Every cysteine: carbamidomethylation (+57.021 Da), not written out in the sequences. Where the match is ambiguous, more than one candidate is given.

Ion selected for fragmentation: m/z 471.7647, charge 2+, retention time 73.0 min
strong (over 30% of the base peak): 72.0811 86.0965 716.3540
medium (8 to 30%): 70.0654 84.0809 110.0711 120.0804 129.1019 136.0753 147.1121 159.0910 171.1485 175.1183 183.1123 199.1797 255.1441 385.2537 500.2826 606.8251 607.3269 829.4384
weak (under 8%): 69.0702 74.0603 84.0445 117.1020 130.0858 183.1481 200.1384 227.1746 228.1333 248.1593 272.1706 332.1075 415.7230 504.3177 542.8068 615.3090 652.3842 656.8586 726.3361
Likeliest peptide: IITDDIPR
Probability: 99%
Other contenders: none found
Modified residues: none
Calculated monoisotopic mass: 941.5182 Da
Precursor error: -3.5 ppm
Cleavages seen: 7 of 7
Protein: CABIN1 (MEDL_33957, A0A8S3SQR8)
Protein's organism: Mytilus edulis
Residues the ladder does not order: none
Ions assigned: 175.1183: y1+, 272.1706: y2+, 385.2537: y3+, 500.2826: y4+, 615.3090: y5+, 716.3540: y6+, 829.4384: y7+, 227.1746: b2+, 255.1441: y2-NH3+, 199.1797: a2+, 332.1075: int TDD, 70.0654: imm(P), 74.0603: imm(T), 86.0965: imm(L/I)

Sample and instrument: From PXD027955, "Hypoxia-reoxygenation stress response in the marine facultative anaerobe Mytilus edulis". Source species: Mytilus edulis. Experimental condition: material: digestive gland mitochondria; extract: phosphoprotein enrichment; treatment: normoxic control. Proteolytic enzyme: trypsin. The instrument was Q Exactive.